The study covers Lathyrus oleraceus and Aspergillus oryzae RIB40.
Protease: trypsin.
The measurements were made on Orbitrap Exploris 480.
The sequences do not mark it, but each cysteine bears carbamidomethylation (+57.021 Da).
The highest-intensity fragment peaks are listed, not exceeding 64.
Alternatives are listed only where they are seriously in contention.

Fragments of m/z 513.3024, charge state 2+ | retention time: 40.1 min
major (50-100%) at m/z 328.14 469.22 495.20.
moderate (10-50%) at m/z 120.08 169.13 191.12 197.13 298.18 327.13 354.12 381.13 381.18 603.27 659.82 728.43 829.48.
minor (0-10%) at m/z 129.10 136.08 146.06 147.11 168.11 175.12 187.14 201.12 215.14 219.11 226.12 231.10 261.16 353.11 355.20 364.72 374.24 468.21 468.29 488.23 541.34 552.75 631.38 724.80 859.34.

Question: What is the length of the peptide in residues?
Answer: 10 residues long.

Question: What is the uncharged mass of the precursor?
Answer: 1024.590 Da, found by subtracting 1.00728 from the m/z and multiplying the difference by 2.

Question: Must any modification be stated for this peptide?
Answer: No, none to report.

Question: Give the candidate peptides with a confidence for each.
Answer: PVTPGSLINK
Reliability: 0.99

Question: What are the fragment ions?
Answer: y1 +K at 147.11, y2 +N at 261.16, y3 +I at 374.24, y6 +GSL at 631.38, y7 +P at 728.43, y7++ at 364.72, y8 +T at 829.48, b2 +PV at 197.13, b3 +T at 298.18, y1-H2O at 129.10, a2 at 169.13, VTPG internal at 355.20